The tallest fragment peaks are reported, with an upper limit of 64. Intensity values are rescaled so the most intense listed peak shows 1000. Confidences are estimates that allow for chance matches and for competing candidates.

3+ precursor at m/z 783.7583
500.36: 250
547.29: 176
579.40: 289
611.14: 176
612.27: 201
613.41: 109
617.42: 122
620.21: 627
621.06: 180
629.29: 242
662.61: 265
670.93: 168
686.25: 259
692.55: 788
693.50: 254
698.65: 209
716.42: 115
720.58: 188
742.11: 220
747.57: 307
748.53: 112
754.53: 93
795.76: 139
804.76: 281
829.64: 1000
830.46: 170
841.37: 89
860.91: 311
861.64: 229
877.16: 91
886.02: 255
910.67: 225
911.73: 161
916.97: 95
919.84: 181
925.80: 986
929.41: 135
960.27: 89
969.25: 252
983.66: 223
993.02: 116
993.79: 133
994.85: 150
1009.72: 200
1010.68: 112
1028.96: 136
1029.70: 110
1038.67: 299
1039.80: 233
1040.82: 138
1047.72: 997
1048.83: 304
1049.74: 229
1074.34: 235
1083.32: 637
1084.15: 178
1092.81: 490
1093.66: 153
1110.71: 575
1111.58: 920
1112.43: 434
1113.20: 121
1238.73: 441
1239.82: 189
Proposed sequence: ALAPLLLAFVTKPNSALESC[Carbamidomethyl]SF
Conf.: near certain
Mods: carbamidomethylation on C20; Precursor mass error: +3.4 ppm; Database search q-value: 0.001; Protein: Ran GTPase-activating protein 1 (RANGAP1, P46060); Location: 554-575; Organism: Homo sapiens; Observed mass: 2348.253 Da; Cleavage: one end was not made by the enzyme
Fragment ions: 500.36 y4, 579.40 b6, 620.21 b12^2 or y11^2, 629.29 y5, 670.93 y12^2, 692.55 b7, 693.50 b7+i, 720.58 y13^2, 804.76 b16^2, 829.64 y15^2, 860.91 b17^2, 886.02 y16^2, 910.67 b9, 911.73 b9+i, 925.80 b18^2, 960.27 b19-18^2, 969.25 b19^2, 1009.72 b10, 1010.68 b10+i, 1047.72 y19^2, 1083.32 y20^2, 1092.81 b21^2, 1110.71 b11, 1111.58 y10, 1112.43 y10+i, 1238.73 b12, 1239.82 b12+i

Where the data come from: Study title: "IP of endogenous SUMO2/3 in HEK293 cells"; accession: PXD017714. Species sampled: Homo sapiens. The proteins underwent trypsin digestion. Fragment spectra were generated by CID and measured on LTQ Orbitrap Elite. Expect fragment mass errors of up to 0.5 m/z.